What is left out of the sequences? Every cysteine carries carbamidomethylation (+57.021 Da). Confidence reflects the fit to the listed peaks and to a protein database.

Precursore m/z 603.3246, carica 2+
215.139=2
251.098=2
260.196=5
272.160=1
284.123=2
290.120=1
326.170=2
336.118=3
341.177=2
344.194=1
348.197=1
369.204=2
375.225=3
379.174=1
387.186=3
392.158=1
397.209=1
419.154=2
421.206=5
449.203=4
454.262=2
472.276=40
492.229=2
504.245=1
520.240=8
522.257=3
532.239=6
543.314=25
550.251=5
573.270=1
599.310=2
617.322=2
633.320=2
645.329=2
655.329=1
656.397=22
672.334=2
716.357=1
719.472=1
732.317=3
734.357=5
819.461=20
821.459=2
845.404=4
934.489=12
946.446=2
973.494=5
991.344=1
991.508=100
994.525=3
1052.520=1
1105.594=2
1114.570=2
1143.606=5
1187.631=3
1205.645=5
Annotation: 260.196 y2 +IK; 375.225 y3 +D; 472.276 y4 +P; 543.314 y5 +A; 656.397 y6 +L; 819.461 y7 +Y; 934.489 y8 +D; 991.508 y9 +G; 215.139 b2 +TI; 272.160 b3 +G; 387.186 b4 +D; 550.251 b5 +Y; 946.446 b9; 454.262 y4-H2O; 973.494 y9-H2O; 532.239 b5-H2O; 645.329 b6-H2O; 716.357 b7-H2O; 522.257 a5; 1205.645 p; 284.123 int APD; 326.170 int PDI; 336.118 int GDY; 397.209 int LAPD; 449.203 int IGDY
Suggested sequence: TIGDYLAPDIK
Confidence: 99%
Error: +0.6 ppm
Bond coverage: 8 of 10
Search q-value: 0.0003
Measured neutral mass: 1204.635 Da
Cleavage: one end was not made by the enzyme
Order not shown by the fragments: T1-I2, I10-K11

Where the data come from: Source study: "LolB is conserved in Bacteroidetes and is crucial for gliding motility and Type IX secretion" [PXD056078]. Taxonomy: Flavobacterium johnsoniae. The protease here was trypsin. Instrument of acquisition: timsTOF Pro.